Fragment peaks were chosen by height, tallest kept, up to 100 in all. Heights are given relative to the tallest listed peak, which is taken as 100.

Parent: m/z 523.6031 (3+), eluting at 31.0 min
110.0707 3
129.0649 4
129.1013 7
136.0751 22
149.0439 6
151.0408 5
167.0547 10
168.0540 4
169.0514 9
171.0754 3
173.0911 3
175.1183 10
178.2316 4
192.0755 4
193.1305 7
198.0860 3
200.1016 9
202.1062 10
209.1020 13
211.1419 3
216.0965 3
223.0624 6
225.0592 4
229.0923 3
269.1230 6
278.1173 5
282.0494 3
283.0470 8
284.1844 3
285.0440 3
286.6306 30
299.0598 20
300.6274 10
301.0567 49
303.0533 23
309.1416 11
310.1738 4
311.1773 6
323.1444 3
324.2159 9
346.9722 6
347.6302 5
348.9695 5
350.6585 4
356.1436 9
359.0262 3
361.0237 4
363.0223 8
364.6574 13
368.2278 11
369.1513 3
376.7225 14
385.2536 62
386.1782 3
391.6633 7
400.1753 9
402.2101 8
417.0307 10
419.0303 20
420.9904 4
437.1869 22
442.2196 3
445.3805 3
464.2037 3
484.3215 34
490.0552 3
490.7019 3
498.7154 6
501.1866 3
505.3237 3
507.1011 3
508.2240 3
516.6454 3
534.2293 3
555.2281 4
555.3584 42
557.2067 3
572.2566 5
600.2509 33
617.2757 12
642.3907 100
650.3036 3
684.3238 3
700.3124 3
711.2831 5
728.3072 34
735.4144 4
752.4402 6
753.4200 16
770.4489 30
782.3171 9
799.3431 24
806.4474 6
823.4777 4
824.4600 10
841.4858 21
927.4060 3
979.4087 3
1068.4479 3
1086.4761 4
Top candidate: AHNNYQAQSAVPLR
Reliability: near certain
Modified residues: none; Elemental formula: C67H105N23O21; Calculated mass: 1567.7855 Da; Precursor mass error: +1.2 ppm; Explained intensity: 61%; From protein: Alkaline phosphatase, tissue-nonspecific isozyme (ALPL, P05186); Location: 437-450; Taxon: Homo sapiens; Measured neutral mass: 1567.787 Da
Assignments: 110.0707 [imm H]; 136.0751 [imm Y]; 175.1183 [y1]; 193.1305 [y3^2+]; 198.0860 [internal QS-18]; 200.1016 [internal QA]; 209.1020 [b2]; 211.1419 [internal PL]; 216.0965 [internal QS]; 229.0923 [internal NN]; 278.1173 [internal NY]; 300.6274 [b5^2+]; 323.1444 [b3]; 356.1436 [b6-17^2+]; 364.6574 [b6^2+]; 368.2278 [y3-17]; 376.7225 [y7-18^2+]; 385.2536 [y3]; 391.6633 [b7-17^2+]; 400.1753 [b7^2+]; 437.1869 [b4]; 464.2037 [b8^2+]; 484.3215 [y4]; 498.7154 [b9-18^2+]; 534.2293 [b10-18^2+]; 555.3584 [y5]; 572.2566 [a5]; 600.2509 [b5]; 642.3907 [y6]; 700.3124 [a6]; 711.2831 [b6-17]; 728.3072 [b6]; 752.4402 [y7-18]; 753.4200 [y7-17]; 770.4489 [y7]; 782.3171 [b7-17]; 799.3431 [b7]; 823.4777 [y8-18]; 824.4600 [y8-17]; 841.4858 [y8]; 927.4060 [b8]; 1068.4479 [b10-17]

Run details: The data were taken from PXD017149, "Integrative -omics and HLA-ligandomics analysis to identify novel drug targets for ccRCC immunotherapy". The sample was obtained from Homo sapiens. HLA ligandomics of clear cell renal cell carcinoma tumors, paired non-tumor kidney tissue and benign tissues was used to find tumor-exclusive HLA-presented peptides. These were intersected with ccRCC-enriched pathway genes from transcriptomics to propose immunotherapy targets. Sample details: material: tumor tissue; clinical group: clear cell renal cell carcinoma; extract: HLA class II peptides (Tü39 and L243 immunoprecipitation). Proteolytic digestion was not part of the sample preparation. Fragmentation: HCD; instrument: LTQ Orbitrap.